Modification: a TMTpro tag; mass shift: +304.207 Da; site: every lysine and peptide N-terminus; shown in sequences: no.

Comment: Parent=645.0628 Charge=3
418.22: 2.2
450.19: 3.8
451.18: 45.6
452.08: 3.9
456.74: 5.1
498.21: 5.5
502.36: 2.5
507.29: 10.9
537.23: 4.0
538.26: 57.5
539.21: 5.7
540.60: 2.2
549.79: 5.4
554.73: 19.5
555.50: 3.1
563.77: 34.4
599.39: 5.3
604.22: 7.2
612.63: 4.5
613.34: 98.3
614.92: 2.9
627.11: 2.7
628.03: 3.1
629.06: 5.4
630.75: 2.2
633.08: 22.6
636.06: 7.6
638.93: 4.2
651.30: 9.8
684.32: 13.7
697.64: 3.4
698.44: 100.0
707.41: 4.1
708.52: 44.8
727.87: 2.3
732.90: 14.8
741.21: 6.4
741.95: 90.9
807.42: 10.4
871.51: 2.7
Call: HGVSQVTLVGISK
Estimated confidence: 99%
Modified residues: only the fixed ones; Chemical formula: C74[13C]14H151N19[15N]4O24; Precursor mass error: +0.6 ppm; Share of listed intensity explained: 84%; Cleavages seen: 7 of 12; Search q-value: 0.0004; Protein: Putative RNA polymerase II subunit B1 CTD phosphatase Rpap2 (Rpap2, Q8VC34); Protein's organism: Mus musculus; Precursor neutral mass: 1932.167 Da; Stretches of unproven order: H1-V6
Peak annotations:
451.18  y1
538.26  y2
651.30  y3
708.52  y4
807.42  y5
456.74  b6(2+)
507.29  b7(2+)
563.77  b8(2+)
613.34  b9(2+)
698.44  b11(2+)
741.95  b12(2+)
554.73  b8-H2O(2+)
633.08  b10-H2O(2+)
732.90  b12-H2O(2+)
452.08  y1 iso1
539.21  y2 iso1

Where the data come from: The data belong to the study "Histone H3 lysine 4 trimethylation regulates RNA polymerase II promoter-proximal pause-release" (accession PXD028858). The sample comes from Mus musculus. Conditions of this sample: strain: E14 embryonic stem cells, DPY30-mAID; material: cells; extract: immunoprecipitate; mixed conditions: vehicle (DMSO) 0 h and auxin 8 h; anti-RNA polymerase II and IgG control pull-downs. The proteins underwent trypsin digestion. Recorded with CID fragmentation (instrument: Orbitrap Fusion Lumos). Expect fragment mass errors of up to 0.5 m/z.